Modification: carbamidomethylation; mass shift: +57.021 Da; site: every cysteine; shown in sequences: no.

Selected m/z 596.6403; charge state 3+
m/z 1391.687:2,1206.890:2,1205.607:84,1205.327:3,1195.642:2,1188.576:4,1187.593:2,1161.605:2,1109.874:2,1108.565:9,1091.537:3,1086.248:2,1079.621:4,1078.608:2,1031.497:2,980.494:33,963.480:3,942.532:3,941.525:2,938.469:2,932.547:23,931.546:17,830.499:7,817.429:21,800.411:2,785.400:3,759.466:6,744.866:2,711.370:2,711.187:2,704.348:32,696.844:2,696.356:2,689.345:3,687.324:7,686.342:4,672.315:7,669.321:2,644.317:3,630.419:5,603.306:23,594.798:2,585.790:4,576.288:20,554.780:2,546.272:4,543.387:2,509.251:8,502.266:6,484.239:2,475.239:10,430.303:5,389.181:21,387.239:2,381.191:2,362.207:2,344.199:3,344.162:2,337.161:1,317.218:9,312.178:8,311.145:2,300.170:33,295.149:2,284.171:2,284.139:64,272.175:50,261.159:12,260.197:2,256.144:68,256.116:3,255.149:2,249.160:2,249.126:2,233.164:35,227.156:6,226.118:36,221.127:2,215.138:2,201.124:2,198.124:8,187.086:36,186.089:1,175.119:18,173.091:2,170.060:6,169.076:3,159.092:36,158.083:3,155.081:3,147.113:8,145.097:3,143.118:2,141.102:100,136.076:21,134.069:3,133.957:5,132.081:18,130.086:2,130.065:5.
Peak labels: y9 1205.607 | WP-CO internal 256.144 | WP internal 284.139 | a2 272.175 | PQ internal 226.118 | immonium W 159.092 | b2 300.170 | y7 980.494 | y5 704.348 | y9²⁺ 603.306 | y6 817.429 | PQY internal 389.181 | immonium Y 136.076 | y4 576.288 | y1 175.119 | y3 475.239 | PWPQ internal 509.251 | y2 312.178 | PQ-CO internal 198.124 | PWPQY internal 672.315 | y5-NH3 687.324 | PQYI internal 502.266 | y5-H2O 686.342 | y8-NH3²⁺ 546.272 | y9-NH3 1188.576 | PWPQYI internal 785.400 | y6-NH3 800.411 | y9-NH3²⁺ 594.798 | y8²⁺ 554.780 | y11²⁺ 744.866 | y10 1391.687 | y9-H2O 1187.593 | PWP internal 381.191 | y2-NH3 295.149 | y5-NH3²⁺ 344.162
Top candidate: LWPWPQYIQTYHR (0.98)
Error: +2.6 ppm; Matched intensity: 61%; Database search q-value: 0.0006; Protein match: Beta-hexosaminidase subunit alpha (Hexa, P29416); Protein positions: 23-35; Taxon: Mus musculus; Cleavage: one end was not made by the enzyme; Residues the ladder does not order: L1-W2

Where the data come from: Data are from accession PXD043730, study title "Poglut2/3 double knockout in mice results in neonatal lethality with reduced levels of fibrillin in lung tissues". Sample origin: Mus musculus. Digestion was done with trypsin. Spectra were acquired by HCD fragmentation; the instrument was Q Exactive.